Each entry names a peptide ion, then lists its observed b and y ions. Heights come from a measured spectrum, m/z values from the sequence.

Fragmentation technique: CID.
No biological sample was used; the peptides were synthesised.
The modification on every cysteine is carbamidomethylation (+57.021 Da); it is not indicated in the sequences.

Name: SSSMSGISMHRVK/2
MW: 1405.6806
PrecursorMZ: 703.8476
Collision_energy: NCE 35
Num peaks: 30
246.1812 5 y2
262.1034 3 b3
379.2105 2 y6^2
393.1439 4 b4
402.2823 21 y3
435.7525 3 y7^2
464.2633 5 y8^2
480.1759 2 b5
503.2101 12 b10^2
507.7793 20 y9^2
537.1973 6 b6
539.3412 41 y4
573.2996 26 y10^2
581.2606 48 b11^2
616.8156 67 y11^2
630.7948 54 b12^2
650.2814 19 b7
660.3315 33 y12^2
670.3817 32 y5
737.3134 3 b8
757.4138 100 y6
868.3539 7 b9
870.4978 19 y7
927.5193 39 y8
1005.4128 20 b10
1014.5513 35 y9
1145.5918 5 y10
1161.5139 18 b11
1232.6238 7 y11
1260.5824 13 b12

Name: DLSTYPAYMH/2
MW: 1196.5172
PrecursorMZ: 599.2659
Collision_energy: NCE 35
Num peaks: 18
229.1183 7 b2
287.1172 2 y2
316.1503 9 b3
391.1705 2 y6^2
417.1980 10 b4
450.1806 5 y3
485.2104 21 y8^2
521.2177 8 y4
541.7524 37 y9^2
580.2613 100 b5
618.2704 38 y5
677.3141 7 b6
781.3338 17 y6
882.3815 7 y7
911.4146 3 b8
969.4135 15 y8
1042.4550 12 b9
1082.4976 1 y9

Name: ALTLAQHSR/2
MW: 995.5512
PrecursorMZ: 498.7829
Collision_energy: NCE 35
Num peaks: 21
175.1190 10 y1
185.1284 8 b2
262.1510 19 y2
286.1761 21 b3
299.6564 4 y5^2
356.1985 18 y6^2
368.2110 1 b7^2
399.2099 34 y3
399.2602 34 b4
406.7223 100 y7^2
411.7271 4 b8^2
463.2643 16 y8^2
470.2973 26 b5
527.2685 29 y4
598.3056 70 y5
598.3559 70 b6
711.3896 30 y6
735.4148 19 b7
812.4373 37 y7
822.4468 9 b8
925.5214 1 y8

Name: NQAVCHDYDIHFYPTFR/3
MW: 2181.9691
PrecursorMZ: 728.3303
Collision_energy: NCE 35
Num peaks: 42
243.1088 12 b2
260.6476 1 y4^2
314.1459 22 b3
322.1874 1 y2
342.1792 1 y5^2
355.6556 1 b6^2
413.1690 7 b7^2
413.2143 7 b4
423.2350 1 y3
484.2429 47 y7^2
494.7007 1 b8^2
520.2878 37 y4
540.7849 96 y8^2
552.2142 4 b9^2
573.2449 2 b5
598.2984 8 y9^2
608.7562 1 b10^2
677.2856 52 b11^2
679.8300 27 y10^2
683.3511 54 y5
710.3039 21 b6
737.3435 5 y11^2
750.8199 24 b12^2
805.8730 21 y12^2
825.3308 18 b7
830.4196 100 y6
832.3516 24 b13^2
880.8779 1 b14^2
885.8883 75 y13^2
931.4017 2 b15^2
935.4225 55 y14^2
967.4785 16 y7
970.9410 99 y15^2
988.3942 2 b8
1080.5625 4 y8
1103.4211 91 b9
1195.5895 1 y9
1216.5051 25 b10
1353.5641 1 b11
1358.6528 2 y10
1473.6797 1 y11
1610.7386 1 y12

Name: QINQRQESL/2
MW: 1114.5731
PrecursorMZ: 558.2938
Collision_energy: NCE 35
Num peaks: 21
219.1339 45 y2
242.1499 20 b2
316.6718 1 y5^2
320.6799 4 b5^2
348.1765 7 y3
356.1928 9 b3
384.7092 3 b6^2
437.7225 46 y7^2
449.2305 50 b7^2
476.2351 17 y4
484.2514 100 b4
492.7465 79 b8^2
494.2645 5 y8^2
632.3362 38 y5
640.3525 9 b5
760.3948 18 y6
768.4111 14 b6
874.4377 82 y7
897.4537 25 b7
984.4857 2 b8
987.5218 2 y8

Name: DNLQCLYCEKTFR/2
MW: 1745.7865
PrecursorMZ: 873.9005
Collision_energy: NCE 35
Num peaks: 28
322.1874 5 y2
343.1612 8 b3
423.2350 18 y3
471.2198 4 b4
502.2369 2 y7^2
551.3300 23 y4
558.7789 1 y8^2
631.2504 6 b5
638.7943 12 y9^2
662.7867 3 b10^2
680.3726 17 y5
702.8235 12 y10^2
744.3345 5 b6
759.3656 40 y11^2
786.8447 3 b12^2
816.3871 100 y12^2
840.4033 58 y6
907.3978 4 b7
1003.4666 73 y7
1067.4285 3 b8
1116.5507 39 y8
1196.4711 4 b9
1276.5813 70 y9
1324.5660 2 b10
1404.6399 16 y10
1425.6138 5 b11
1517.7239 2 y11
1572.6821 5 b12

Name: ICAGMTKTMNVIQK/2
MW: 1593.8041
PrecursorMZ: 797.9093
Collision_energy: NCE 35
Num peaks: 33
274.1220 9 b2
275.1714 20 y2
345.1591 12 b3
388.2554 27 y3
402.1806 8 b4
417.2311 3 y7^2
432.2093 4 b8^2
481.2786 5 y8^2
487.3239 15 y4
497.7296 5 b9^2
531.8024 8 y9^2
533.2211 10 b5
597.3227 8 y10^2
601.3668 21 y5
604.2852 17 b11^2
634.2687 10 b6
661.3520 100 y12^2
724.8566 35 b13^2
732.4073 32 y6
741.3673 76 y13^2
762.3637 31 b7
833.4550 74 y7
863.4114 23 b8
961.5499 60 y8
994.4518 16 b9
1062.5975 74 y9
1108.4948 15 b10
1193.6381 19 y10
1207.5632 67 b11
1250.6595 26 y11
1320.6472 71 b12
1321.6967 82 y12
1448.7058 33 b13

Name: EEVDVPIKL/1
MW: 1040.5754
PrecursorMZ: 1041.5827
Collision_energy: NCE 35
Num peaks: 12
358.1609 2 b3
373.2809 2 y3
470.3337 100 y4
473.1878 5 b4
569.4021 40 y5
572.2562 4 b5
669.3090 2 b6
684.4291 6 y6
782.3931 4 b7
783.4974 11 y7
910.4880 4 b8
912.5400 4 y8